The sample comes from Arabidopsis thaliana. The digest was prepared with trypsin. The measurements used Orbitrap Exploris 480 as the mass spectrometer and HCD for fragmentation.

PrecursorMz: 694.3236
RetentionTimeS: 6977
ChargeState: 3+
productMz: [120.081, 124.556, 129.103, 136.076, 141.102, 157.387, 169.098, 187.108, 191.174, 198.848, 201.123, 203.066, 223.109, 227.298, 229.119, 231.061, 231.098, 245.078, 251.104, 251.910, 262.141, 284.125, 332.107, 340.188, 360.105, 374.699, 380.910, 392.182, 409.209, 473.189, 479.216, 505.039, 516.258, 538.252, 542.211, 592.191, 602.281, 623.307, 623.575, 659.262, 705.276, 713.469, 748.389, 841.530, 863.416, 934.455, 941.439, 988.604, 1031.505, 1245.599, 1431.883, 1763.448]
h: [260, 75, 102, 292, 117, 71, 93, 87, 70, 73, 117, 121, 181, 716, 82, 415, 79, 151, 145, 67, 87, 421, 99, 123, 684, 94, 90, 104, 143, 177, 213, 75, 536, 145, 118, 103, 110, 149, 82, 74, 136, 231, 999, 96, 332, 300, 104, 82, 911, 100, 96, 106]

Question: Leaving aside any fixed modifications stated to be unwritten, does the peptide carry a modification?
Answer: No, there is none to report.

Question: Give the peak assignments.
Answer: 262.141 (y2), 409.209 (y3), 538.252 (y4), 748.389 (y6), 374.699 (y6(2+)), 863.416 (y7), 934.455 (y8), 1031.505 (y9), 516.258 (y9(2+)), 1245.599 (y11), 623.307 (y11(2+)), 231.061 (b2), 360.105 (b3), 473.189 (b4), 129.103 (y1-H2O), 392.182 (y3-NH3), 542.211 (b5-H2O), 705.276 (b6-H2O), 203.066 (a2), 332.107 (a3), 141.102 (internal PA-CO), 169.098 (internal PA), 201.123 (internal IS), 223.109 (internal SY-CO), 229.119 (internal ID), 245.078 (internal DE), 251.104 (internal SY), 284.125 (internal PAD), 340.188 (internal PLE), 479.216 (internal SYID), 602.281 (internal PLEFD), 120.081 (imm F), 136.076 (imm Y)

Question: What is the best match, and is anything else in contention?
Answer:
#1 DDEISYIDVPADPLEFDK	0.99

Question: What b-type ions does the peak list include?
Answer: b2, b3 and b4.